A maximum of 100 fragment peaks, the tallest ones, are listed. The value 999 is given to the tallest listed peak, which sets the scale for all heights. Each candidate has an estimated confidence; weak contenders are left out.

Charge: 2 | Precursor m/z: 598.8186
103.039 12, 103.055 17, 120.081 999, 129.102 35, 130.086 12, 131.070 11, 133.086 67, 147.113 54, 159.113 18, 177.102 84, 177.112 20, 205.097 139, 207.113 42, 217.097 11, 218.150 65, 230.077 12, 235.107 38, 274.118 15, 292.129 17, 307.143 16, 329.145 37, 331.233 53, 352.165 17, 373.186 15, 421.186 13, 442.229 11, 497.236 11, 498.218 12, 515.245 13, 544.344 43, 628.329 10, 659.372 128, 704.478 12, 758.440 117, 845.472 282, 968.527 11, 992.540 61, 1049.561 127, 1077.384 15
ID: FGFSVDNVLAK
Reliability: 0.99
Not ruled out: n/a
PTMs: none; Molecular formula: C56H85N13O16; Calculated monoisotopic mass: 1195.6237 Da; Precursor mass error: -0.9 ppm; Matched intensity: 90%; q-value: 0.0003; Protein match: Transketolase (tktA, P73282); Protein positions: 654-664; Precursor neutral mass: 1195.623 Da; Residues the ladder does not order: N7-V8
Interpreted peaks: {"y1": 147.113, "y2": 218.150, "y3": 331.233, "y5": 544.344, "y6": 659.372, "y7": 758.440, "y8": 845.472, "y9": 992.540, "y10": 1049.561, "b2": 205.097, "b3": 352.165, "y1-H2O": 129.102, "y1-NH3": 130.086, "b4-H2O": 421.186, "a2": 177.102, "int. FS-CO": 207.113, "int. FS-H2O": 217.097, "int. DN": 230.077, "int. FS": 235.107, "int. GFS-H2O": 274.118, "int. GFS": 292.129, "int. VDN": 329.145, "int. DNVL": 442.229, "immonium F": 120.081}

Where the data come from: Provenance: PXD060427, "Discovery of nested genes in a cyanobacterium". The sample was prepared from Synechocystis sp. PCC 6803. The sample: strain: PCC 6803 wild type; material: cells; genotype: wild type carrying rhamnose-inducible FLAG-tagged protein plasmid; medium: CD medium, high-density cultivation; time: 24 h after rhamnose induction; extract: anti-FLAG co-immunoprecipitation eluate. Enzyme: trypsin. Measurements were performed with Q Exactive HF as the instrument. Peaks come from MaxQuant's processed lists, in which most multiply charged fragments are given as 1+.